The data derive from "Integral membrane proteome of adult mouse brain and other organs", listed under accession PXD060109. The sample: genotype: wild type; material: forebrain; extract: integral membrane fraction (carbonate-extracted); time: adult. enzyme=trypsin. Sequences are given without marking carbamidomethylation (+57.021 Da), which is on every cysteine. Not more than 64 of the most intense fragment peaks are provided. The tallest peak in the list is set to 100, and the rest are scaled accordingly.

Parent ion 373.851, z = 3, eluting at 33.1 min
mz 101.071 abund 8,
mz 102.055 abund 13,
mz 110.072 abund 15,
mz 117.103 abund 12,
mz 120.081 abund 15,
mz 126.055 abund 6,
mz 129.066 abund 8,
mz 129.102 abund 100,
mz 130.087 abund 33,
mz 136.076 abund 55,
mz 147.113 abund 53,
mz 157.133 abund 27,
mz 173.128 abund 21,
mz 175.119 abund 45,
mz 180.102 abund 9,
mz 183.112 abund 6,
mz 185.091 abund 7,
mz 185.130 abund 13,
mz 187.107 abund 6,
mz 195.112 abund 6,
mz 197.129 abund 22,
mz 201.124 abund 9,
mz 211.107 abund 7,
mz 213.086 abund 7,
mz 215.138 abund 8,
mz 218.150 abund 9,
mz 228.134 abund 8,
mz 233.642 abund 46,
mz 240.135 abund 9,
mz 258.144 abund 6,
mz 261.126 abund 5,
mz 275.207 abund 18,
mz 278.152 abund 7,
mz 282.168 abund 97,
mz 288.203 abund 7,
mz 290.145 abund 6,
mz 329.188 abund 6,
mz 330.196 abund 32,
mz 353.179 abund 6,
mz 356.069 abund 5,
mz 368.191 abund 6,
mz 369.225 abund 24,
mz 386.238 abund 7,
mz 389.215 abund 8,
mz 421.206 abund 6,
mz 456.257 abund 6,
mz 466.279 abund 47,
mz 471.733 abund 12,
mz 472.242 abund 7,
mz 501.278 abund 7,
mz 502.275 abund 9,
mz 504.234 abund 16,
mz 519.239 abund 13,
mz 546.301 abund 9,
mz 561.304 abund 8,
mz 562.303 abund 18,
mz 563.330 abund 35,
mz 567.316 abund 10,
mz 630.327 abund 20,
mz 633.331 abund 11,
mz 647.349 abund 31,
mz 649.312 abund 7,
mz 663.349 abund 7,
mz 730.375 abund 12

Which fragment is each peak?
mz,ion
147.113,y1 +K
275.207,y2 +K
567.316,y4 +YE
730.375,y5 +Y
261.126,b2 +IM(ox)
129.102,y1-18
130.087,y1-17
386.238,y3-18
421.206,y6-18^2
197.129,b2-64
102.055,immonium E
136.076,immonium Y

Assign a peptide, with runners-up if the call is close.
IM(ox)EYYEKK (99%)

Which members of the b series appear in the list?
b2.

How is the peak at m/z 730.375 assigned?
At m/z 730.375: y5, corresponding to the last 5 residues (YYEKK), charge 1+.